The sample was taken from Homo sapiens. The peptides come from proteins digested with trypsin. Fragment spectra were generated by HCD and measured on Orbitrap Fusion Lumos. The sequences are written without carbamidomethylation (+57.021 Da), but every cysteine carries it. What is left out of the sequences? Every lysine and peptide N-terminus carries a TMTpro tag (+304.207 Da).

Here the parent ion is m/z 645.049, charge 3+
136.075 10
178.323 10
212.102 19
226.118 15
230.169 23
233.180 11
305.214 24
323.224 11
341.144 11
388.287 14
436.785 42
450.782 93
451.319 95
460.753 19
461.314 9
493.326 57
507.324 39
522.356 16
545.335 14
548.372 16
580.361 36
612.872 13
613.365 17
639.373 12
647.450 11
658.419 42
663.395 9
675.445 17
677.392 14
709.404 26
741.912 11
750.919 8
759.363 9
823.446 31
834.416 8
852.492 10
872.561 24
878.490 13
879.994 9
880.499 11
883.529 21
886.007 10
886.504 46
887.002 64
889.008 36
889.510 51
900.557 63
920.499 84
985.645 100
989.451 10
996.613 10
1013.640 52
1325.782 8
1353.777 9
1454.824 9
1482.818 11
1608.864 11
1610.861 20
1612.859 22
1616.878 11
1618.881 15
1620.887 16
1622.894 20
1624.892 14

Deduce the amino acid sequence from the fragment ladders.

The neutral mass of the precursor (m/z 645.049, 3+) is 1932.125 Da.

Reading the y ions from the C-terminus, with water plus a proton (19.018) as the start:
y1 451.319: +432.301 = K(+304.21)
y2 580.361: +129.042 = E
y3 709.404: +129.043 = E
y4 823.446: +114.042 = N
y5 920.499: +97.053 = P
From the last y ion to the whole peptide (MH+): 1012.63 = a gap, not read here

b series, reading in from the N-terminus, initial value a proton (1.007):
b1 461.314: +460.307 = R with the terminal +304.21
b3 675.445: +214.131 = a gap that may be L/I + T (this step gives no order)
b5 900.557: +225.112 = a gap that may be P + Q (this step gives no order)
b6 1013.640: +113.083 = L/I
b? 1353.777: +340.137 = a gap, not read here
b? 1482.818: +129.041 = E
What is left from the last b ion to MH+ less water: 432.30 = K(+304.21)

Combined: R(214.131 Da)(225.112 Da)LPNEEK. These steps give only the mass of each gap. L is written for L/I.

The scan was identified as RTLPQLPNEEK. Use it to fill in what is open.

TL weighs 214.132, for the gap of 214.131.
PQ weighs 225.111, for the gap of 225.112.
The peptide's calculated mass is 1932.129 Da.

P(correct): 0.99
Annotated peaks: a6 = 985.645; y1 = 451.319; b5^2 = 450.782; y5 = 920.499; b5 = 900.557; b6 = 1013.640; b3-NH3 = 658.419; b6^2 = 507.324; y2 = 580.361; y4 = 823.446; y3 = 709.404; intact tag = 305.214; a5 = 872.561; b5-NH3 = 883.529; y5^2 = 460.753; int. PN = 212.102; b3 = 675.445; int. PQ = 226.118; b2-NH3 = 545.335; b9^2 = 677.392; b8^2 = 612.872; p-NH3^3 = 639.373; b10 = 1482.818; int. PNE = 341.144; b10^2 = 741.912; a3 = 647.450; b6-NH3 = 996.613; y10-H2O = 1454.824; b9 = 1353.777; b1 = 461.314; a9 = 1325.782